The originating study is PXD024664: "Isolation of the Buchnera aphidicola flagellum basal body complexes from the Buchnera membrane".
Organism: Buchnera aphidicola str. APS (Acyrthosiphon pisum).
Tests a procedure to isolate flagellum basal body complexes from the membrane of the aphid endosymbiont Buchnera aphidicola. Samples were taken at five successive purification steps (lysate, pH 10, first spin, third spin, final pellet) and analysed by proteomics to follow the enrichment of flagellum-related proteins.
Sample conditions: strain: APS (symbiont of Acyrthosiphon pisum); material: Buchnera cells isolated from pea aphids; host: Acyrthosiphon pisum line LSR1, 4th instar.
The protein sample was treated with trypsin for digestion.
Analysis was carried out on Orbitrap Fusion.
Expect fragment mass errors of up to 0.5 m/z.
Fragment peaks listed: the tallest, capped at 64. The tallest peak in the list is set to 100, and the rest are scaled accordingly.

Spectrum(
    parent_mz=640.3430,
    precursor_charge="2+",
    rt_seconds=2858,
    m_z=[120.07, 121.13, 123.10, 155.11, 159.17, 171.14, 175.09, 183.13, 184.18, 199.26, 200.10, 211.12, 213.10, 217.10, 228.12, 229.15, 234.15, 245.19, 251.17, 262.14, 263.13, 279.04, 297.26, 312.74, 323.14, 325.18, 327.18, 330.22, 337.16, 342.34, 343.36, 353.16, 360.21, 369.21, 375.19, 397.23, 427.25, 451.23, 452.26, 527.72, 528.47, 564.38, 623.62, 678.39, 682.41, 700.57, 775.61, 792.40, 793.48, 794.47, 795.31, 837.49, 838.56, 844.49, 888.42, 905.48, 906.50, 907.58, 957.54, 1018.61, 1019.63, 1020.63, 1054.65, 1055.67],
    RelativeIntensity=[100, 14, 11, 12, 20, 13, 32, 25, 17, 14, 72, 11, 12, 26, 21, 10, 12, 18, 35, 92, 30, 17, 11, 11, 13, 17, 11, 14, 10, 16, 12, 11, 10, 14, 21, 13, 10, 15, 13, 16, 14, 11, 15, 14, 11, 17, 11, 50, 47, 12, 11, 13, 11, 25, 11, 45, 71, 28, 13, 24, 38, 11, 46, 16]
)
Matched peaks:
y1	175.09
a2	234.15
b2-NH3	245.19
b2	262.14
b3	375.19
y3	451.23
y4	564.38
y5	678.39
y6	792.40
y7-NH3	888.42
y7	905.48
y8	1018.61
Candidate peptides:
  FNILNNIFER [99%]
Modified residues: none
Chemical formula: C59H90N16O16
Theoretical neutral mass: 1278.6721 Da
Bond coverage: 7 of 9
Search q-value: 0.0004
Order not shown by the fragments: F1-N2, F8-E9